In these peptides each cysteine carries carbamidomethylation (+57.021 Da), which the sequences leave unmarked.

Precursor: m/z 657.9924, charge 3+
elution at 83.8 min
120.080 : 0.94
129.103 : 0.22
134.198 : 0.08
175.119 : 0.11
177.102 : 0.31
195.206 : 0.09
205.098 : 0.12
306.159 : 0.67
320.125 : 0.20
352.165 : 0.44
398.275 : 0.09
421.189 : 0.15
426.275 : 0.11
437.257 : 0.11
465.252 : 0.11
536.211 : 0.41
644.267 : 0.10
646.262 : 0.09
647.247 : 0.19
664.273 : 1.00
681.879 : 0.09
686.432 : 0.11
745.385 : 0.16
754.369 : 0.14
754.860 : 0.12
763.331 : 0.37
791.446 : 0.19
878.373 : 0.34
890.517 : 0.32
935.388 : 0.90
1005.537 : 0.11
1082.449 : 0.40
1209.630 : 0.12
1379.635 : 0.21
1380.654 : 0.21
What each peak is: {"y5": 664.273, "imm(F)": 120.080, "y8": 935.388, "y2": 306.159, "b3": 352.165, "y4": 536.211, "y9": 1082.449, "y6": 763.331, "y7": 878.373, "b8": 890.517, "a2": 177.102, "y12": 1379.635, "int. FGN[Deamidated]": 320.125, "y5-NH3": 647.247, "b7": 791.446, "y3": 421.189, "y13 2+": 754.369, "b11": 1209.630, "b2": 205.098, "int. KPTV": 426.275, "a4": 437.257, "y1": 175.119, "b4": 465.252, "y5-H2O": 646.262}
Best hit: GFFIKPTVFGN[Deamidated]VQDDMR
Confidence in the match: confident
Modified residues: deamidation on N11
Precursor error: -0.3 ppm
Explained intensity: 85%
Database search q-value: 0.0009
Source protein: Aldehyde dehydrogenase X, mitochondrial (Aldh1b1, Q66HF8)
Residues: 397-413
Species: Rattus norvegicus
Measured neutral mass: 1970.955 Da
Residues whose order the peaks leave open: G1-F2, P6-T7

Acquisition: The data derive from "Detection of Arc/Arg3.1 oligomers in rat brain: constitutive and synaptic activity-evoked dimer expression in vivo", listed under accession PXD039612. The sample analysed here came from Rattus norvegicus. The proteins were cleaved with trypsin. Fragment spectra were generated by HCD and measured on Orbitrap Exploris 480.